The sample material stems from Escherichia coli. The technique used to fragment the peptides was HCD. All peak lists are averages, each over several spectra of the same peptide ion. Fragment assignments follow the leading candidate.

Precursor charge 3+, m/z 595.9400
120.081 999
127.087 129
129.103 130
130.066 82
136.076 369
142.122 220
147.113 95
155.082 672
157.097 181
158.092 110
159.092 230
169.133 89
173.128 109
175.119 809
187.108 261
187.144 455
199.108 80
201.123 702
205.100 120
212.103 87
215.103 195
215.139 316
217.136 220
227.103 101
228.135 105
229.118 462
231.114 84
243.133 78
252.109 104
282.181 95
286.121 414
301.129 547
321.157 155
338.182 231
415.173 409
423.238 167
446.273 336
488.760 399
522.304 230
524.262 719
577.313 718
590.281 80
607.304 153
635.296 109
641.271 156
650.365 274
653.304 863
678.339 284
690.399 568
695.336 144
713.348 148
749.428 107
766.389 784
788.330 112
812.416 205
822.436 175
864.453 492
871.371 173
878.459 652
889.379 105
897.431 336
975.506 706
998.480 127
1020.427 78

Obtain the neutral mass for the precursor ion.
The m/z less the proton mass (1.00728), all multiplied by 3, is 1784.798 Da.

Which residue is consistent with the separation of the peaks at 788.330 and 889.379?
Peak-to-peak difference 101.049; matches threonine (T), residue mass 101.048.

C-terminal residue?
R, arginine.

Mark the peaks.
175.119,y1 +R
338.182,y2 +Y
524.262,y3 +W
653.304,y4 +E
766.389,y5 +L
897.431,y6 +M
998.480,y7 +T
301.129,b2 +YH
415.173,b3 +N
641.271,b5 +PE
788.330,b6 +F
889.379,b7 +T
1020.427,b8 +M
158.092,y1-NH3
321.157,y2-NH3
635.296,y4-H2O
871.371,b7-H2O
120.081,F immonium
136.076,Y immonium
159.092,W immonium

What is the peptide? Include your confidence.
YHNPEFTMLEWYR - 99%

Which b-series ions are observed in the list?
b2, b3, b5, b6, b7 and b8.

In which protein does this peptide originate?
Elongation factor P--(R)-beta-lysine ligase (epmA, P0A8N7), residues 107 to 119.